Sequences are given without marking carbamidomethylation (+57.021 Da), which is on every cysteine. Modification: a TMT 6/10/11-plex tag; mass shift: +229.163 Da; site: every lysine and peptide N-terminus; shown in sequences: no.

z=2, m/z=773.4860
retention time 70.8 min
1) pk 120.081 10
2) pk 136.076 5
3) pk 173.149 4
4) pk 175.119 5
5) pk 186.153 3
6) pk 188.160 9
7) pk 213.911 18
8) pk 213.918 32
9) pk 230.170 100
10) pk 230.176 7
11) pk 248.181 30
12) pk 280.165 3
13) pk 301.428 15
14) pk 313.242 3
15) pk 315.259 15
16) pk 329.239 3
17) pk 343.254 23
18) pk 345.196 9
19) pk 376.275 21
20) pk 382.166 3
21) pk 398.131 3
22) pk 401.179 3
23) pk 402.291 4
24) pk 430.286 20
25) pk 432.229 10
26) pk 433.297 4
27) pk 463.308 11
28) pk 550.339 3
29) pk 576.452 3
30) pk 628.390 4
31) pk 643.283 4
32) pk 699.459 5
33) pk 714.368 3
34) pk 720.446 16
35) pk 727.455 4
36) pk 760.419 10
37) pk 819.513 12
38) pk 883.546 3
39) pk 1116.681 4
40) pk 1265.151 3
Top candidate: LSPTVVGLSSK - confident
Molecular formula: C64[13C]8H126N14[15N]2O20
Error: +2.0 ppm
Cleavages seen: 9 of 10
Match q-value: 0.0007
Precursor neutral mass: 1544.957 Da
Residues whose order the peaks leave open: P3-T4
Annotated peaks: 230.17 (whole tag), 315.26 (a1), 343.25 (b1), 376.28 (y1), 402.29 (a2), 430.29 (b2), 463.31 (y2), 550.34 (y3), 628.39 (b4), 699.46 (a5), 720.45 (y5), 727.46 (b5), 819.51 (y6), 883.55 (b7), 1116.68 (y9)

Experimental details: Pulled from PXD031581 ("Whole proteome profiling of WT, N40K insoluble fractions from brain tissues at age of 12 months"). Derived from Mus musculus. Conditions of this sample: run type: fraction series; material: hippocampus; time: 12 months of age; extract: RIPA-insoluble fraction (8 M urea, 2% SDS); tmt mix: wild type and N40K transgenic; fraction: 30. Proteins were digested with trypsin. Spectra from Q Exactive HF, fragmentation method HCD.